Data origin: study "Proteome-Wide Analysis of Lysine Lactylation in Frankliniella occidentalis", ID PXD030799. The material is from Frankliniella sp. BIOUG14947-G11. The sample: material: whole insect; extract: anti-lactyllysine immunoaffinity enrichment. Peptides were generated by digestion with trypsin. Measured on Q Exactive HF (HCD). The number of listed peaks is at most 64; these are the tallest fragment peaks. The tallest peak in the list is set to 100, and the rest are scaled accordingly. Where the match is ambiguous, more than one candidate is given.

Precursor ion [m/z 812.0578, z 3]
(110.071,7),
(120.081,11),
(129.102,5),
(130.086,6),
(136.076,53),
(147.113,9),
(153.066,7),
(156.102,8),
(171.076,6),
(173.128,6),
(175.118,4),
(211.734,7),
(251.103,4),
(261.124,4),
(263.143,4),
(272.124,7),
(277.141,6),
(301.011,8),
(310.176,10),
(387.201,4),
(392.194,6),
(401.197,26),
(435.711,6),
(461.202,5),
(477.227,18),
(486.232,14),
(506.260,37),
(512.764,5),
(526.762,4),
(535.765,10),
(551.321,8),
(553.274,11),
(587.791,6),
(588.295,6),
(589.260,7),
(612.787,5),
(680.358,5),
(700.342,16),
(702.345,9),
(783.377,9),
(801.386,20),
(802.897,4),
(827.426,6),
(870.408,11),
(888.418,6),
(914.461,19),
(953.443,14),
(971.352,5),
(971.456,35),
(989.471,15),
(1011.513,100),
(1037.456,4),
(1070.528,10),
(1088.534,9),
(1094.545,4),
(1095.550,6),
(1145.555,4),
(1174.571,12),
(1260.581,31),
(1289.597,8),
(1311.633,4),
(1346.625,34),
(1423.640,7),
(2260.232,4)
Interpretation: HSK(+72.02)QFTSTVGDYPSFEQIYK (90%)
Mass error: +1.1 ppm | Bond coverage: 15 of 19 | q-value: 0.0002 | Protein: Allergen Cr-PI-like (LOC113208947, A0A6J1SMP2) | Residues: 746-765 | Order not shown by the fragments: H1-Q4, Q17-I18
Explained peaks: 110.071 imm(H), 120.081 imm(F), 129.102 y1-H2O, 130.086 y1-NH3, 136.076 imm(Y), 147.113 y1, 261.124 internal YP, 272.124 internal VGD, 277.141 b4++, 310.176 y2, 392.194 b6-H2O++, 401.197 b6++, 435.711 b7-H2O++, 461.202 internal PSFE, 486.232 b8-H2O++, 506.260 y8++, 535.765 b9-H2O++, 551.321 y4, 553.274 b4, 587.791 y9++, 588.295 y9++ iso1, 589.260 internal PSFEQ, 680.358 y5, 700.342 b5, 702.345 internal PSFEQI, 783.377 b6-H2O, 801.386 b6, 827.426 y6, 870.408 b7-H2O, 888.418 b7, 914.461 y7, 971.456 b8-H2O, 989.471 b8, 1011.513 y8, 1070.528 b9-H2O, 1088.534 b9, 1145.555 b10, 1174.571 y9, 1260.581 b11, 1289.597 y10, 1346.625 y11, 1423.640 b12